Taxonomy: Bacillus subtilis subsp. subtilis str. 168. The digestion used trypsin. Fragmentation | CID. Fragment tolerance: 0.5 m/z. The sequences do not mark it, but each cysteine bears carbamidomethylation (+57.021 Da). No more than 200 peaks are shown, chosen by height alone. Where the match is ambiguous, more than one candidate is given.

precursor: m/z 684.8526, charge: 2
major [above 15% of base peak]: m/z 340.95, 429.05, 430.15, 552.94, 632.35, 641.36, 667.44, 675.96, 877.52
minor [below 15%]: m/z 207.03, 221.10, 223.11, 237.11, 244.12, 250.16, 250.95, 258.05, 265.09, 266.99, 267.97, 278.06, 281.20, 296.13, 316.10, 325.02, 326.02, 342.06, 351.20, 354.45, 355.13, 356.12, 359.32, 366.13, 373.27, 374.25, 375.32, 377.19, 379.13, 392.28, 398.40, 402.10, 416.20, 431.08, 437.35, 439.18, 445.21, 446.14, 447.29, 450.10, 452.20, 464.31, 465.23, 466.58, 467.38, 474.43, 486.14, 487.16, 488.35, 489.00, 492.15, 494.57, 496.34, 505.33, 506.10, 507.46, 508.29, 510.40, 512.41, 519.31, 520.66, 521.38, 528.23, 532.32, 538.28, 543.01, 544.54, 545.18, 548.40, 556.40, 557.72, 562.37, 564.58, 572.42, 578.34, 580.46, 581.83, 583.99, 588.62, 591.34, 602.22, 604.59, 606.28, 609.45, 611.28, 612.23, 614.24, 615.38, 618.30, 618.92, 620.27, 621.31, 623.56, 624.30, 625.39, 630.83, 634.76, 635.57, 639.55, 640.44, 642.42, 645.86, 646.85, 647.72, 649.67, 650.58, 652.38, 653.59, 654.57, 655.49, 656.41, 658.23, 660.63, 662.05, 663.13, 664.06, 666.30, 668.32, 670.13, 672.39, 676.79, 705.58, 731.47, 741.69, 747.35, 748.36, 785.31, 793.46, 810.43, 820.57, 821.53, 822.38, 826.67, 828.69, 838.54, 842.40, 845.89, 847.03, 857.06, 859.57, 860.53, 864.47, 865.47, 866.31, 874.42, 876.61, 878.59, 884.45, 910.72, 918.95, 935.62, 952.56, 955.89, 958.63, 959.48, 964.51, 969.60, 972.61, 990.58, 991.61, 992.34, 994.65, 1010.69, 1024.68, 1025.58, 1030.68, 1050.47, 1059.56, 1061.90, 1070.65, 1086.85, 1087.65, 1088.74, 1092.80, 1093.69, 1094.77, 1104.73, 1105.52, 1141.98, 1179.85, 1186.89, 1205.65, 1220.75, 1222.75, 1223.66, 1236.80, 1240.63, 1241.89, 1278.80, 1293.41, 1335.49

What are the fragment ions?
a2 237.11
b2 265.09
b3 379.13
a4 464.31
y4 505.33
y10++ 552.94
b6 664.06
p-H2O++ 675.96
y6 705.58
y7 820.57
y7 isotope 821.53
b8 864.47
b8 isotope 865.47
y8 877.52
y8 isotope 878.59
y9 990.58
y9 isotope 991.61
y10 1104.73
b11 1222.75
b11 isotope 1223.66

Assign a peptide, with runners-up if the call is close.
TYNIGDTVKTEK
Conf.: 0.99

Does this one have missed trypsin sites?
The missed-cleavage count is 1, with no cut after K9.

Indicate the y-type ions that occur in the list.
y4, y6, y7, y8, y9 and y10.